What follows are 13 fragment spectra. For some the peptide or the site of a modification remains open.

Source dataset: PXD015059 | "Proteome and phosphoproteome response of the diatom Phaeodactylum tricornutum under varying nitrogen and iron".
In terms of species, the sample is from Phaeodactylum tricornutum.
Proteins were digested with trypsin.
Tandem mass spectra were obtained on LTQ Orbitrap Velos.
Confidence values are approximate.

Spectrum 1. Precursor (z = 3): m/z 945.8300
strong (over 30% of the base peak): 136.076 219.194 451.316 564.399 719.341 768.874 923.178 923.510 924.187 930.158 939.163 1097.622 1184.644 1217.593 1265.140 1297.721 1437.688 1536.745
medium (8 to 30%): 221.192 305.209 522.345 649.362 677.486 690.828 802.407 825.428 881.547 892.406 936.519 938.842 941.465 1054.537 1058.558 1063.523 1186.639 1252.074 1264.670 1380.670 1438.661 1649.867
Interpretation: (itraq8)-SLFETGDYYGVISDTGM(ox)LLK(itraq8) at M+2, almost certain
Observed mass: 2834.468 Da (M+2 peak); Stretches of unproven order: S1-D7, D14-T15, G16-M17
Identified fragments:
451.316	y1
1184.644	y8
939.163	precursor-H2O 3+
564.399	y2
136.076	imm Y
1097.622	y7
1536.745	b11
1437.688	b10
1217.593	b8
1297.721	y9
1054.537	b7
881.547	y5
649.362	y9 2+
1380.670	b9
1649.867	b12
677.486	y3

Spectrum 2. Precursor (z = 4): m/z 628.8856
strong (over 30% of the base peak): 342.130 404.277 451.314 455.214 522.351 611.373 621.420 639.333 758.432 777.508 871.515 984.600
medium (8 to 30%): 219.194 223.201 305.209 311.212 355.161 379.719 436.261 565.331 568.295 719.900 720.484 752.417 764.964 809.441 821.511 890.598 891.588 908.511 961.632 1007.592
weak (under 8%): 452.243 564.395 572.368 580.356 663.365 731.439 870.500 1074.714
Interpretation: (itraq8)-VPAGELLPDQ(deam)LIALGVVAK(itraq8), highly likely
Error: -0.2 ppm; Observed mass: 2511.513 Da; Stretches of unproven order: P2-A3, G4-E5, P8-L11
Identified fragments:
758.432	b5
522.351	y2
871.515	b6
611.373	b4-H2O
451.314	y1
404.277	b1
777.508	y5
621.420	y3
984.600	b7
455.214	int. LPDQ(deam)
342.130	int. PDQ(deam)
639.333	int. PDQ(deam)LIA
961.632	y7
764.964	y12 2+
568.295	int. PDQ(deam)LI
355.161	int. PAGE
890.598	y6
720.484	y4
305.209	intact tag
311.212	y3 2+
821.511	y13 2+
572.368	b3
1074.714	y8

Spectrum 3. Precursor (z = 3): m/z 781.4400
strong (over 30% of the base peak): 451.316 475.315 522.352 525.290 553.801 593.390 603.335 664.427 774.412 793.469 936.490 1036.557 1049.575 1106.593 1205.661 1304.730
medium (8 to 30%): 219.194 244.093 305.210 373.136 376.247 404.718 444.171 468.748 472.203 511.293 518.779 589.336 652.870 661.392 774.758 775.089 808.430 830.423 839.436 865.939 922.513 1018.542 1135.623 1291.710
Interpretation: (itraq8)-AVWM(ox)QIGVVNEEAAAK(itraq8) at M+2, almost certain
Observed mass: 2341.298 Da (M+2 peak); Stretches of unproven order: none
Identified fragments:
522.352	y2
593.390	y3
664.427	y4
451.316	y1
1205.661	b8
1036.557	y7
793.469	y5
1304.730	b9
1049.575	b6
1106.593	b7
475.315	b2
936.490	b5
922.513	y6
373.136	int. NEE
1291.710	y10
1135.623	y8
244.093	int. NE
775.089	precursor-NH3 3+
808.430	b4
376.247	b1
444.171	int. NEEA
661.392	b3
472.203	int. VNEE
1018.542	y7-H2O
305.210	intact tag
518.779	y7 2+
774.758	precursor-H2O 3+

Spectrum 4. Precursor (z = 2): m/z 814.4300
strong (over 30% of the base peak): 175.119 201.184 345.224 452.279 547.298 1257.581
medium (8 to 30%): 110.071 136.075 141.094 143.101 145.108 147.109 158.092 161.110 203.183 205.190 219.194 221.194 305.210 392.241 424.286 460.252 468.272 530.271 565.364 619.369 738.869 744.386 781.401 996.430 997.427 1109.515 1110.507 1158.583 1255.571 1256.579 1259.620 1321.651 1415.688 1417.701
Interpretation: (itraq8)-YFEIHTADLGR at M+2, almost certain
Observed mass: 1626.845 Da (M+2 peak); Stretches of unproven order: F2-E3, I4-A7, L9-G10
Identified fragments:
175.119	y1
345.224	y3
460.252	y4
468.272	b1
110.071	imm H
305.210	intact tag
136.075	imm Y
744.386	b3
1158.583	y10
158.092	y1-NH3

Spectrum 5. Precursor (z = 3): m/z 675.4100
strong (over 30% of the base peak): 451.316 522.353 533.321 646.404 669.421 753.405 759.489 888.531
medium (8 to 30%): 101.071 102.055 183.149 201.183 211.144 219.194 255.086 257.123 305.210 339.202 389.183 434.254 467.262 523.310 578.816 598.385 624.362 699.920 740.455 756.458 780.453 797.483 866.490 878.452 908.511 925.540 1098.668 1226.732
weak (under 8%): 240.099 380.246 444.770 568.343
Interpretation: (itraq8)-EVLIEPLQQFAK(itraq8) at M+1, almost certain
Observed mass: 2023.208 Da (M+1 peak); Stretches of unproven order: P6-L7
Identified fragments:
888.531	b5
646.404	b3
451.316	y1
669.421	y3
522.353	y2
759.489	b4
533.321	b2
339.202	int. PLQ
797.483	y4
434.254	b1
1098.668	b7
101.071	imm Q
183.149	int. PL-CO
211.144	int. PL
780.453	y4-NH3
305.210	intact tag
102.055	imm E
908.511	y5-NH3
925.540	y5
1226.732	b8
257.123	int. QQ
467.262	int. PLQQ
568.343	y7 2+

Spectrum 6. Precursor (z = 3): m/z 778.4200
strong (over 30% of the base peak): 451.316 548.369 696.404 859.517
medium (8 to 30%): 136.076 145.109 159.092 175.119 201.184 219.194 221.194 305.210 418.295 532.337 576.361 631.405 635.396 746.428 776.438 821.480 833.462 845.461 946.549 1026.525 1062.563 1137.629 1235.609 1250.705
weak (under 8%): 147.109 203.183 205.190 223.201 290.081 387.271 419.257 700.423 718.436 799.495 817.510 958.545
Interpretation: (itraq8)-SLAAEGIC(cam)EFQWSPK(itraq8) at M+2, almost certain
Observed mass: 2332.238 Da (M+2 peak); Stretches of unproven order: S1-A3, A4-E5, C8-E9, F10-Q11
Identified fragments:
451.316	y1
548.369	y2
833.462	b6
305.210	intact tag
946.549	b7
635.396	y3
821.480	y4
1235.609	b9
776.438	b5
576.361	b3
159.092	imm W

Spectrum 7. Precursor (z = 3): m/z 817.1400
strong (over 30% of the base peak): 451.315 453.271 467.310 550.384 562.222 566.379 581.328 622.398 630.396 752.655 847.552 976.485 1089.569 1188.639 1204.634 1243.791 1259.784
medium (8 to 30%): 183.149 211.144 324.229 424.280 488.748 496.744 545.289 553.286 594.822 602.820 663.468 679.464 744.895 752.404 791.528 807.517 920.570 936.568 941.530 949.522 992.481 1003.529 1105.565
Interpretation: (itraq8)-LVGALEEATQDGIPSLVK(itraq8) at M+1, about even
Observed mass: 2448.398 Da (M+1 peak)
Identified fragments:
847.552	y5
550.384	y2
451.315	y1
424.280	y5 2+
663.468	y3

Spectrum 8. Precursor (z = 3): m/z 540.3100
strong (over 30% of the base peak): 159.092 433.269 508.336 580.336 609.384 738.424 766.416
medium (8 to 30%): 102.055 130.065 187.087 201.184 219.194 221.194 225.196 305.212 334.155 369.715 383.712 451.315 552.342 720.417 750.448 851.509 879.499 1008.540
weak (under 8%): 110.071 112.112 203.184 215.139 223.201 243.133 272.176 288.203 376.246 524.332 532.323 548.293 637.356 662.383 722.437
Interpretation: (itraq8)-QFWIETGK(itraq8) at M+2, almost certain
Observed mass: 1617.908 Da (M+2 peak); Stretches of unproven order: none
Identified fragments:
580.336	b2
159.092	imm W
433.269	b1
508.336	y2
766.416	b3
738.424	y4
609.384	y3
451.315	y1
720.417	y4-H2O
552.342	a2
851.509	y5
879.499	b4
305.212	intact tag
334.155	int. FW
369.715	y4 2+
102.055	imm E
1008.540	b5
243.133	int. IE
215.139	int. IE-CO

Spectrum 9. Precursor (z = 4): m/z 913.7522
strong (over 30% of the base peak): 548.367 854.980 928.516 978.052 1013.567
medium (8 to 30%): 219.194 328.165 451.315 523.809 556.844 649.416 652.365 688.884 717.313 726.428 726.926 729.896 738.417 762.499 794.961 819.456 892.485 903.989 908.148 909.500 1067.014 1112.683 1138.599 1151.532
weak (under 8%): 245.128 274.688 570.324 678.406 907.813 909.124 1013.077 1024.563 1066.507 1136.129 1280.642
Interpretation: (itraq8)-K(itraq8)FEVPQNWAFVAPFTAANDM(ox)LTPK(itraq8) at M+1, almost certain
Observed mass: 3650.980 Da (M+1 peak); Stretches of unproven order: K1-V4, P5-N7, P13-A17, D19-M20
Identified fragments:
548.367	y2
1013.567	b12 2+
978.052	b11 2+
928.516	b10 2+
854.980	b9 2+
649.416	y3
451.315	y1
819.456	b8 2+
762.499	y4
1112.683	b4
726.926	b7 2+ iso1
1138.599	y7
726.428	b7 2+
556.844	b4 2+
274.688	y2 2+
245.128	int. PF
1024.563	y6

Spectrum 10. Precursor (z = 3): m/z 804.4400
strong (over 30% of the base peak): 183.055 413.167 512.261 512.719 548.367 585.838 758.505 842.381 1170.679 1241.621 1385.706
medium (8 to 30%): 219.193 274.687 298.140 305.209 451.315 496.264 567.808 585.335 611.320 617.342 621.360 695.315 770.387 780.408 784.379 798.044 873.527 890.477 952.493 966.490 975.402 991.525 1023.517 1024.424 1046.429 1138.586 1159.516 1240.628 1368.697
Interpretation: (itraq8)-NFVN(deam)WGFAPAEDPLPK(itraq8), about even; else (itraq8)-N(deam)FVNWGFAPAEDPLPK(itraq8), about even
Observed mass: 2410.298 Da
Identified fragments (first sequence):
585.838	y8 2+
1241.621	b8
758.505	y4
548.367	y2
1170.679	y8
413.167	int. PAED
1023.517	b6
451.315	y1
621.360	y9 2+
298.140	int. PAE
873.527	y5
274.687	y2 2+
305.209	intact tag
780.408	b4
966.490	b5

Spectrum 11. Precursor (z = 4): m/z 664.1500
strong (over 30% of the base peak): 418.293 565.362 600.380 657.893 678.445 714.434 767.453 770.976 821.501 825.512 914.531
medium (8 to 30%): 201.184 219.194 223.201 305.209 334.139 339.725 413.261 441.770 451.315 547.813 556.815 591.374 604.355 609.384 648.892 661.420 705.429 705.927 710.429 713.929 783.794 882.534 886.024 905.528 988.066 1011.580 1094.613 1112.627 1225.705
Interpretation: (itraq8)-LFIFGETLLDK(itraq8)GTGTK(itraq8) at M+1, almost certain
Observed mass: 2652.571 Da (M+1 peak); Stretches of unproven order: G14-T15
Identified fragments:
678.445	b3
714.434	y8 2+
565.362	b2
657.893	y7 2+
914.531	y12 2+
770.976	y9 2+
418.293	b1
825.512	b4
767.453	y5
600.380	y6 2+
821.501	y10 2+
1011.580	b6
1112.627	b7
609.384	y3
988.066	y13 2+
451.315	y1
1094.613	b7-H2O
882.534	b5
905.528	y12-H2O 2+
305.209	intact tag
705.927	y8-NH3 2+
705.429	y8-H2O 2+
886.024	y11 2+
1225.705	b8
648.892	y7-H2O 2+
710.429	y4
591.374	y3-H2O
334.139	int. FGE
661.420	int. LDK(itraq8)

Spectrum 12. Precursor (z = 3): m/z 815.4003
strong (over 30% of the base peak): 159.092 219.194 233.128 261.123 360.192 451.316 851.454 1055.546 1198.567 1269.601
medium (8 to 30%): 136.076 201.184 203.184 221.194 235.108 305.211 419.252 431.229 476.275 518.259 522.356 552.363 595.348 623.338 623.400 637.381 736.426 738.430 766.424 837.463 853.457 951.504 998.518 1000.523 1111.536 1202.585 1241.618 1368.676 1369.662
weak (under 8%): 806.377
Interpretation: (itraq8)-NGFIDFGWDSFDDATK(itraq8) at M+1, almost certain
Observed mass: 2443.179 Da (M+1 peak); Stretches of unproven order: D9-S10
Identified fragments:
159.092	imm W
451.316	y1
1055.546	b7
851.454	b5
552.363	y2
736.426	b4
623.338	b3
738.430	y4
853.457	y5
1000.523	y6
1202.585	y8
623.400	y3
998.518	b6
305.211	intact tag
419.252	b1
1241.618	b8
476.275	b2
595.348	a3
235.108	int. SF

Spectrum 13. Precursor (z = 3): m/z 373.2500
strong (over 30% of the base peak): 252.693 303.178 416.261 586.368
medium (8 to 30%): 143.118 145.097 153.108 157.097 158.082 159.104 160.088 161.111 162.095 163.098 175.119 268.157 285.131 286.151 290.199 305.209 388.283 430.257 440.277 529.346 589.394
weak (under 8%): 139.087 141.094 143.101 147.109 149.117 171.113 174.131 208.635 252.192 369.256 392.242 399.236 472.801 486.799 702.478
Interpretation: K(itraq8)VGLIGAR, highly likely
Error: -0.4 ppm; Observed mass: 1116.728 Da; Stretches of unproven order: K1-V2, G6-A7
Identified fragments:
586.368	y6
416.261	y4
303.178	y3
589.394	b3
175.119	y1
286.151	y3-NH3
529.346	y5
702.478	b4
399.236	y4-NH3
208.635	y4 2+